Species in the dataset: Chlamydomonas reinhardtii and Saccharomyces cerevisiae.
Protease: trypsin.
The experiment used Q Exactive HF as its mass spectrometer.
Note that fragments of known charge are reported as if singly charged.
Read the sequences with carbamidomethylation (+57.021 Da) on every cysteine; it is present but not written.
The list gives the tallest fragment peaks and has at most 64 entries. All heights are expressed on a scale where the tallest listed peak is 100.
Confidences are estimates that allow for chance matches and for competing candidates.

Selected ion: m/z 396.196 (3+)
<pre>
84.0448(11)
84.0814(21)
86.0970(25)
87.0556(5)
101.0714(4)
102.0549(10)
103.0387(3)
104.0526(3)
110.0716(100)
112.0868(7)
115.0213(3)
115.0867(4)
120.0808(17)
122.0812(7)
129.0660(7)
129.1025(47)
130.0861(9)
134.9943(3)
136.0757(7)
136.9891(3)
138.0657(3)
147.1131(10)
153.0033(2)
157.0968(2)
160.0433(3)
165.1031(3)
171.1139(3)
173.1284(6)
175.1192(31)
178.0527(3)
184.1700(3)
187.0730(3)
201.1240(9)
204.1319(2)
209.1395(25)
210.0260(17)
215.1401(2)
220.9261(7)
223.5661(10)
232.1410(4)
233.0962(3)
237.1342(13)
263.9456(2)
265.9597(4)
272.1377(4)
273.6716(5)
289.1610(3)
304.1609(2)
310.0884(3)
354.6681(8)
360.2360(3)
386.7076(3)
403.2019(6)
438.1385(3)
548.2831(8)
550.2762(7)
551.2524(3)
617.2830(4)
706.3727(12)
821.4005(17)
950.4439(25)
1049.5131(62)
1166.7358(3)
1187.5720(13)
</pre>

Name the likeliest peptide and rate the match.
  HVEDRFNNR	firm

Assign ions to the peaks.
- 84.0448: imm. E-18
- 87.0556: imm. N
- 102.0549: imm. E
- 110.0716: imm. H
- 112.0868: imm. R-17
- 120.0808: imm. F
- 175.1192: y1
- 209.1395: a2
- 237.1342: b2
- 272.1377: y2-17
- 289.1610: y2
- 403.2019: y3
- 550.2762: y4
- 706.3727: y5
- 821.4005: y6
- 950.4439: y7
- 1049.5131: y8

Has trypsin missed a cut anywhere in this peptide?
1: after R5.

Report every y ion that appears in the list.
y1, y2, y3, y4, y5, y6, y7 and y8.